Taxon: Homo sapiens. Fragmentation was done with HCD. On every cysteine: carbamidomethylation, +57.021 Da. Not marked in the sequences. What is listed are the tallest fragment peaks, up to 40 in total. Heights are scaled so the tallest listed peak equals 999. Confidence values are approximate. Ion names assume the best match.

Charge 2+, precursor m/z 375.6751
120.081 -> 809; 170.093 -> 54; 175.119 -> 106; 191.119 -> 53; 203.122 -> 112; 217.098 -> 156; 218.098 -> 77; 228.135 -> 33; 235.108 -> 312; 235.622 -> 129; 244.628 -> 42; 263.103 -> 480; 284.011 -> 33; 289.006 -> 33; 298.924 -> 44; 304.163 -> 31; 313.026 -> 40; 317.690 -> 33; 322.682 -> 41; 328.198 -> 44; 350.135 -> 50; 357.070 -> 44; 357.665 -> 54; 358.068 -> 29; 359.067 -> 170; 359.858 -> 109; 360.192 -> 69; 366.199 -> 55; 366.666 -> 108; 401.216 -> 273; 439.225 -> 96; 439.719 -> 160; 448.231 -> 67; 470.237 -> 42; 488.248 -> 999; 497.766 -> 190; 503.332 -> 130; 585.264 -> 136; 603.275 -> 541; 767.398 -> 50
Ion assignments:
120.08 → immonium F
175.12 → y1
235.11 → a2
235.62 → y4-H2O++
244.63 → y4++
263.10 → b2
304.16 → y2
350.14 → b3
366.67 → parent-H2O++
401.22 → y3
470.24 → y4-H2O
488.25 → y4
585.26 → y5-H2O
603.28 → y5
Assignment: FDSPER
How sure: 0.98
Modified residues: none
Elemental formula: C32H47N9O12
Calculated mass: 749.3344 Da
Mass error: +1.6 ppm
Matched intensity: 67%
Neutral mass: 749.336 Da
Order not shown by the fragments: none